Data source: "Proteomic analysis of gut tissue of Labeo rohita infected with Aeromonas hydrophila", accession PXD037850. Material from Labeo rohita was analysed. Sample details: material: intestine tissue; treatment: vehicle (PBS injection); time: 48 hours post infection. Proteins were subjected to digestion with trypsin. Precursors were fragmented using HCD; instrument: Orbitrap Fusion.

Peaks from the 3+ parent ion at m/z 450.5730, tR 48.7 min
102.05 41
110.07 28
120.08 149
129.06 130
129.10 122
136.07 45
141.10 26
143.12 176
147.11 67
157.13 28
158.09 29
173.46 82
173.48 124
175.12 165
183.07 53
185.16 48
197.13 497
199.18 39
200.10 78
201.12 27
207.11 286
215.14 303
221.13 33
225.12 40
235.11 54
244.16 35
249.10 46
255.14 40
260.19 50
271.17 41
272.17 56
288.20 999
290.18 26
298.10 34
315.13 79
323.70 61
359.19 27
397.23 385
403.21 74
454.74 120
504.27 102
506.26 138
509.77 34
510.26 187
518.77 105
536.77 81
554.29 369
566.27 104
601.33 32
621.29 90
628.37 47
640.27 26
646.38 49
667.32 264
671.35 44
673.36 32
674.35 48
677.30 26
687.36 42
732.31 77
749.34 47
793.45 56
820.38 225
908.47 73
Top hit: EIAQDFKTELR
Confidence: 99%
Lower-ranked matches: none found
Formula: C59H96N16O20; Theoretical neutral mass: 1348.6987 Da; Precursor mass error: -1.1 ppm; Bonds covered: 7 of 10; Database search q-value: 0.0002; Protein's organism: Labeo rohita; Neutral mass: 1348.697 Da; Order not fixed by the main ion series: E1-I2, K7-E9
Assignments: y1 (175.12), y2 (288.20), y5 (646.38), y5^2+ (323.70), y6 (793.45), y6^2+ (397.23), y7 (908.47), y7^2+ (454.74), y8^2+ (518.77), y9^2+ (554.29), y1-NH3 (158.09), y2-NH3 (271.17), y5-H2O (628.37), y8-H2O^2+ (509.77), y8-NH3^2+ (510.26), b2-H2O (225.12), a1 (102.05), a2 (215.14), AQ internal (200.10), AQD internal (315.13), KTE internal (359.19), FKTE internal (506.26), imm. F (120.08)